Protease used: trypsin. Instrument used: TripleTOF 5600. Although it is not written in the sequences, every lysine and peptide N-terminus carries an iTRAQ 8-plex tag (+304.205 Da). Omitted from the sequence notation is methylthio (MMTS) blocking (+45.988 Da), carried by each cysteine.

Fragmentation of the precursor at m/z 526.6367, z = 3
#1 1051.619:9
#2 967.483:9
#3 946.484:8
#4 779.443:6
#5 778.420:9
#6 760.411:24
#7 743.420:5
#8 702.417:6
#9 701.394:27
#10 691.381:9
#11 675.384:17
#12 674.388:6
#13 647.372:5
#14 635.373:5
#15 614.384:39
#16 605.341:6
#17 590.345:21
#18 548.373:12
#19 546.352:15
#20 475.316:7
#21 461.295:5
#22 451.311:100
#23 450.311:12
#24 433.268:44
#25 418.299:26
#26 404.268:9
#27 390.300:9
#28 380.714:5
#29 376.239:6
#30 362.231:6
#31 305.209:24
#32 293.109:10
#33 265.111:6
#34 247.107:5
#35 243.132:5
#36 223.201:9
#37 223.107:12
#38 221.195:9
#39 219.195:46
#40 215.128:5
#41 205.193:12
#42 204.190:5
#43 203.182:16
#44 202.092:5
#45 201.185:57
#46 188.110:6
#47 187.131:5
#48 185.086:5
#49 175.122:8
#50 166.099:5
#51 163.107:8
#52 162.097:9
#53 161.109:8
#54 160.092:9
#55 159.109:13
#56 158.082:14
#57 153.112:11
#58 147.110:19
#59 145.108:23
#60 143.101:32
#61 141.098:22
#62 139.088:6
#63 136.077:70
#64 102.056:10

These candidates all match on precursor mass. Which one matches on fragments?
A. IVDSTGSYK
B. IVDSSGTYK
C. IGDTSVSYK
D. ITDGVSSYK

Choice C (IGDTSVSYK). Tally of matched b and y ions: 3 for A, 3 for B, 7 for C and 4 for D.

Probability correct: 0.99
Assigned peaks: 451.311 (y1), 614.384 (y2), 418.299 (b1), 475.316 (b2), 590.345 (b3), 691.381 (b4), 778.420 (b5), 760.411 (b5-18), 390.300 (a1), 136.077 (imm. Y), 305.209 (tag ion)